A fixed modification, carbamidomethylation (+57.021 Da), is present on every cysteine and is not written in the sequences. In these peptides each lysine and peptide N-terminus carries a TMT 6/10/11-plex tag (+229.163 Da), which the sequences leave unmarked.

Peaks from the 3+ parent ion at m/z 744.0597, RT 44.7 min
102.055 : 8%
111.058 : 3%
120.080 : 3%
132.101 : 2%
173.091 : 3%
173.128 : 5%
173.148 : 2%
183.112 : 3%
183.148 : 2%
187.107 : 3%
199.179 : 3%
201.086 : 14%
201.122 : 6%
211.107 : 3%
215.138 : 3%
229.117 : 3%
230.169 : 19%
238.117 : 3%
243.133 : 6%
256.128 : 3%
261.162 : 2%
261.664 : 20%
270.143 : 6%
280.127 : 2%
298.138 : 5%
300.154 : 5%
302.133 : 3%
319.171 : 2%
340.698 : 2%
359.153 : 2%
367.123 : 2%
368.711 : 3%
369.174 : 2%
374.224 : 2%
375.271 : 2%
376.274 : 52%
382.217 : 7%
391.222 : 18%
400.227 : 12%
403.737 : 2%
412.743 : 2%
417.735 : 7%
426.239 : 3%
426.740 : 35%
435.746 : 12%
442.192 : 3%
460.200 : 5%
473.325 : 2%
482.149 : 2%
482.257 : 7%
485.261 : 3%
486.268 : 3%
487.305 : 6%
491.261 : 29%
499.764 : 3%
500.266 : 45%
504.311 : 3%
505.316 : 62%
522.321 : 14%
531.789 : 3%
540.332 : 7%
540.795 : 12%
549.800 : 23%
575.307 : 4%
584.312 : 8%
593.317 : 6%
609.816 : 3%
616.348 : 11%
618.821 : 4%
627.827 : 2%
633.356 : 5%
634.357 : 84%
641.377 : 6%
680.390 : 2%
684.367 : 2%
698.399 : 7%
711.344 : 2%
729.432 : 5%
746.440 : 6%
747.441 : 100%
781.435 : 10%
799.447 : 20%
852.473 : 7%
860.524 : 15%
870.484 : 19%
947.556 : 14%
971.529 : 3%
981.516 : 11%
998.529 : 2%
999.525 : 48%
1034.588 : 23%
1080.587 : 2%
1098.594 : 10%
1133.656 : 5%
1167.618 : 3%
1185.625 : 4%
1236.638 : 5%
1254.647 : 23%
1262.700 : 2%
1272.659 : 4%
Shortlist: no peptide assigned
Measured neutral mass: 2229.157 Da

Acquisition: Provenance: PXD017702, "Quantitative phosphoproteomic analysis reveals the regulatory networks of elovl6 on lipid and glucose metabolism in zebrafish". Sampled organism(s): Danio rerio. Sample conditions: material: liver; extract: IMAC phosphopeptide enrichment; tmt mix: wild type and elovl6 knockout livers. Digestion of the proteins employed trypsin. The instrument in this experiment was Q Exactive Plus; ions were fragmented by HCD.